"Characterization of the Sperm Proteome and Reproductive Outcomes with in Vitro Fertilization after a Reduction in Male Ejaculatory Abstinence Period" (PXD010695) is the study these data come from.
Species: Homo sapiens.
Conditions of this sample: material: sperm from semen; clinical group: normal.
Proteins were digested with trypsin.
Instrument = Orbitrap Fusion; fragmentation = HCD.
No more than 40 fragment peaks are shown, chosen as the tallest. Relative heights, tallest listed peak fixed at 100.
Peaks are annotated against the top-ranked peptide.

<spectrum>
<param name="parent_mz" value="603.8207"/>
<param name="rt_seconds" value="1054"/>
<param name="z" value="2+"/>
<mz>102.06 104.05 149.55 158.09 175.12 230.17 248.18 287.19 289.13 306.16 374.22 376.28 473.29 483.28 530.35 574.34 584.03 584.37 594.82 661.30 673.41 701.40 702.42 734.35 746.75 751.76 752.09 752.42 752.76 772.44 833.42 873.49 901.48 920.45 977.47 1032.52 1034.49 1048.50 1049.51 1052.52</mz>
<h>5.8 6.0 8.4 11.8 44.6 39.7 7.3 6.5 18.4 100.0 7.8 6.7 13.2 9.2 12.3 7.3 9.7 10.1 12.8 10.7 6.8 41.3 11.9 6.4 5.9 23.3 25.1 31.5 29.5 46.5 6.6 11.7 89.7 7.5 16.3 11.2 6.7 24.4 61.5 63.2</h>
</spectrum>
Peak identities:
- y1 +R, 175.12
- y2 +M, 306.16
- y6, 734.35
- y7 +V, 833.42
- y8 +S, 920.45
- b1 +(tmt)-G, 287.19
- b2 +S, 374.22
- b3 +V, 473.29
- b5 +EV, 701.40
- b6 +A, 772.44
- b7 +E, 901.48
- b8 +M, 1032.52
- y1-NH3, 158.09
- y2-NH3, 289.13
- a5, 673.41
- a7, 873.49
- prec-H2O++, 594.82
- immonium E, 102.06
- immonium M, 104.05
- cleaved tag, 230.17
ID: (tmt)-GSVEVAEMR (99%)
Modified residues: a TMT 6/10/11-plex tag on the N-terminus | Precursor mass error: -0.7 ppm | Bonds covered: 7 of 8 | Organism: Homo sapiens | Observed mass: 1205.627 Da | Residues whose order the peaks leave open: E4-V5